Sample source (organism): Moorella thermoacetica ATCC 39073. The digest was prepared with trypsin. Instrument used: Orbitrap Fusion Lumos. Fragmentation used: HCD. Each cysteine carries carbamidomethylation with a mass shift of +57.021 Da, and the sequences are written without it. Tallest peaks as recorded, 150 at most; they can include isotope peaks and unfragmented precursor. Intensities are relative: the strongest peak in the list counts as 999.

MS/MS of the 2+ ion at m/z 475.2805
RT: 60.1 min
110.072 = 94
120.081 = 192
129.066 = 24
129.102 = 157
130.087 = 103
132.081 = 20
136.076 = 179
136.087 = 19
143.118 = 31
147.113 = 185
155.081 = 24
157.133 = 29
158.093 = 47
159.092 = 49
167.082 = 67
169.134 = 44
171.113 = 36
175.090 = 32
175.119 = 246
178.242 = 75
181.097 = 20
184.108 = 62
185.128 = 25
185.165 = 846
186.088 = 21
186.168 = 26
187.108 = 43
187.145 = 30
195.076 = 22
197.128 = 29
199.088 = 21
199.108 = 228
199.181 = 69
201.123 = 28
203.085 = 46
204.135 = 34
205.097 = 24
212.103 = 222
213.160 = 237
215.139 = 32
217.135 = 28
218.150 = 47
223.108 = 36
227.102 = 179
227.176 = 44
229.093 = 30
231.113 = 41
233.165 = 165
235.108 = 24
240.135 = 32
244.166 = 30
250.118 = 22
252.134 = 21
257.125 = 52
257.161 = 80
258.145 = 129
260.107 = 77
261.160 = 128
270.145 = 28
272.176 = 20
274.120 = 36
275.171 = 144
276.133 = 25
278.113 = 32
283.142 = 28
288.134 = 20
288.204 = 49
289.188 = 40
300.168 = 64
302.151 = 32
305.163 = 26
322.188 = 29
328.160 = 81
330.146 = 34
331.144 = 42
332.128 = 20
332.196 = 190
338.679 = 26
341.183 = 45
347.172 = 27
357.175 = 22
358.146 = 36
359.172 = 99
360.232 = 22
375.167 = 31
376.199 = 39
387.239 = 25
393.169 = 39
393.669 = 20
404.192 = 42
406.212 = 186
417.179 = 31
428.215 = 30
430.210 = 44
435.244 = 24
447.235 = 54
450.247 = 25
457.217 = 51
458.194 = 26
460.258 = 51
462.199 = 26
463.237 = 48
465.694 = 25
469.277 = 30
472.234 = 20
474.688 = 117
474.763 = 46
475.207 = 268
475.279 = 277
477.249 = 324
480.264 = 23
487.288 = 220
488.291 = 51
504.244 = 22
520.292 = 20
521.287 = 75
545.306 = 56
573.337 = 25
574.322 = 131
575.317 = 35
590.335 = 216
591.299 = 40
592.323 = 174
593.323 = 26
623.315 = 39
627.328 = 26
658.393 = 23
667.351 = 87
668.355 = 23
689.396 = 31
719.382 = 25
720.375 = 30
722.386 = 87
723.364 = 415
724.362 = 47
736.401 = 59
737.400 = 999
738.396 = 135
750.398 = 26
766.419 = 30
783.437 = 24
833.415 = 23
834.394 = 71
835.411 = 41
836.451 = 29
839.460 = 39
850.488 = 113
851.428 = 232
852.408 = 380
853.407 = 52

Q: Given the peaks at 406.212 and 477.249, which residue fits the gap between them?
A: That is a gap of 71.037, so it matches alanine (A) (residue mass 71.037).

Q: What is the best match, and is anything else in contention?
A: VIFLAMQK, firm

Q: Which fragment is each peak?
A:
ion	m/z
imm(F)	120.081
y1-H2O	129.102
y1-NH3	130.087
y1	147.113
a2	185.165
a2 iso1	186.168
b2	213.160
y2-H2O	257.161
y2-NH3	258.145
y2	275.171
internal-AMQ	331.144
internal-FLA	332.196
b3	360.232
y3	406.212
internal-FLAM	463.237
p^2+	475.279
y4	477.249
y5	590.335
y6-NH3	720.375
y6	737.400
y7	850.488
Looks chimeric with: AGRPVADVLQELR, charge 3, m/z 475.27; its peaks: b2 129.066, y1 175.119, y2 288.204, y4 545.306, y5 658.393, b7 667.351, b8 766.419